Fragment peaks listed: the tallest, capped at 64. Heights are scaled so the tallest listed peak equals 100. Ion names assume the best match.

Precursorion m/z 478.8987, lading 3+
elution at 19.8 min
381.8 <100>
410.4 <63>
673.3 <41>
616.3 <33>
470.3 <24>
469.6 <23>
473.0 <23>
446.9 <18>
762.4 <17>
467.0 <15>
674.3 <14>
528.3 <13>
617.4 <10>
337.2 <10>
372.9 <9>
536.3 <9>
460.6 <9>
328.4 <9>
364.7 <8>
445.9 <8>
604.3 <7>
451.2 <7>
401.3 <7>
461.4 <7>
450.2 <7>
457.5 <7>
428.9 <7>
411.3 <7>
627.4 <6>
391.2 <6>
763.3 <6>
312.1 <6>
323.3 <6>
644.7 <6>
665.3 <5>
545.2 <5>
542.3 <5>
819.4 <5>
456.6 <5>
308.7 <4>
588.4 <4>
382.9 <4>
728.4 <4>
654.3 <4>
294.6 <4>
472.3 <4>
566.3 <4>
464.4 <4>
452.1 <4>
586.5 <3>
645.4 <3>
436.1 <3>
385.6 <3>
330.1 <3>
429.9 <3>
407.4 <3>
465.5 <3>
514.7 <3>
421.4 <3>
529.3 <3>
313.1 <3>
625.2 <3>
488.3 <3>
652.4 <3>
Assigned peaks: {"536.3": "y4", "665.3": "y5 +E", "762.4": "y6 +P", "381.8": "y6++", "819.4": "y7 +G", "410.4": "y7++", "488.3": "b4", "545.2": "b5 +G", "616.3": "b6 +A", "673.3": "b7 +G", "337.2": "b7++", "372.9": "y6-H2O++", "470.3": "b4-H2O", "528.3": "b5-NH3", "328.4": "b7-H2O++", "473.0": "precursor-H2O+++", "529.3": "b5-NH3 isotope", "617.4": "b6 isotope", "674.3": "b7 isotope", "763.3": "y6 isotope"}
Sequence: MREAGAGPEEM[Oxidation]LK 99%
Mods: oxidation on M11
Mass error: +6.9 ppm
Matched intensity: 61%
Bond coverage: 6 of 12
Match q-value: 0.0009
Measured neutral mass: 1433.674 Da
Residues the ladder does not order: M1-A4, E10-K13

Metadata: Which instrument and fragmentation? Orbitrap Fusion ETD and CID. Fragment tolerance: 0.5 m/z. Sample: chemically synthesised peptides.